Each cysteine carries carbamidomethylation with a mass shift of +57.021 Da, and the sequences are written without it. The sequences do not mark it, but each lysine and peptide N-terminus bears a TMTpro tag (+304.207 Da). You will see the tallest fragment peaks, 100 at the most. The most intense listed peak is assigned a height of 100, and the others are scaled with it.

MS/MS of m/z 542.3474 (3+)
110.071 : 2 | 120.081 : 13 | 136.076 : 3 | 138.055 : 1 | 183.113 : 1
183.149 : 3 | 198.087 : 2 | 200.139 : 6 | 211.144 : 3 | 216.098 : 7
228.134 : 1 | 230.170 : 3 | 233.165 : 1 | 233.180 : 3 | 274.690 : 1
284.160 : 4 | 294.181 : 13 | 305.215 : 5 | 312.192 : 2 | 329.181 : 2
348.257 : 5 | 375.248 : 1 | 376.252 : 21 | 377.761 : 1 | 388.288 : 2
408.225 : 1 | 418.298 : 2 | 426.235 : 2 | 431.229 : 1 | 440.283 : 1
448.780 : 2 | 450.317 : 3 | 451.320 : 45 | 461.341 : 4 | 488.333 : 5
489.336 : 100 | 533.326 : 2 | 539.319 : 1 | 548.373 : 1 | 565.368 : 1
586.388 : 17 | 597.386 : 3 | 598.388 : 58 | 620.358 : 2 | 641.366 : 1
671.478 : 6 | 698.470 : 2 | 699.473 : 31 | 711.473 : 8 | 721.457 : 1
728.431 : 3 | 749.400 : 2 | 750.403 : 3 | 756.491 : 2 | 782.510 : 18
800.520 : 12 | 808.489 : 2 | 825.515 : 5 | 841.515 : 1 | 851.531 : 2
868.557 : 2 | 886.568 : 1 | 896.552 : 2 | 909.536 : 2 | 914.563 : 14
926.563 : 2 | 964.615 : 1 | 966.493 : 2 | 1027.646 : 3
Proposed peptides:
1. ALPLTNLFK | 99%
Monoisotopic mass: 1624.0209 Da | Explained intensity: 85% | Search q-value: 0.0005 | Source protein: Exportin-2 (Cse1l, A0ABK0L107) | Location: 181-189 | Taxon: Rattus norvegicus | Termini: one end was not made by the enzyme | Order not fixed by the main ion series: none
Assignments:
y1: 451.320
y2: 598.388
y3: 711.473
y4: 825.515
y5: 926.563
b1: 376.252
b2: 489.336
b3: 586.388
b4: 699.473
b5: 800.520
b6: 914.563
b7: 1027.646
y4-17: 808.489
y5-17: 909.536
b5-18: 782.510
b6-18: 896.552
a1: 348.257
a2: 461.341
a4: 671.478
a6: 886.568
internal LP-28: 183.149
internal TN-18: 198.087
internal NL-28: 200.139
internal LP: 211.144
internal TN: 216.098
internal NL: 228.134
internal PLT-18: 294.181
internal PLT: 312.192
internal LTN: 329.181
internal PLTN: 426.235
internal PLTNL: 539.319
imm. F: 120.081
tag ion: 305.215

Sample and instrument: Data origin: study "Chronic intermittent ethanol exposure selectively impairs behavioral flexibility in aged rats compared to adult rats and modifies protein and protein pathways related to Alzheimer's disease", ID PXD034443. Organism: Rattus norvegicus. Proteolysis: trypsin. Acquired on Q Exactive HF.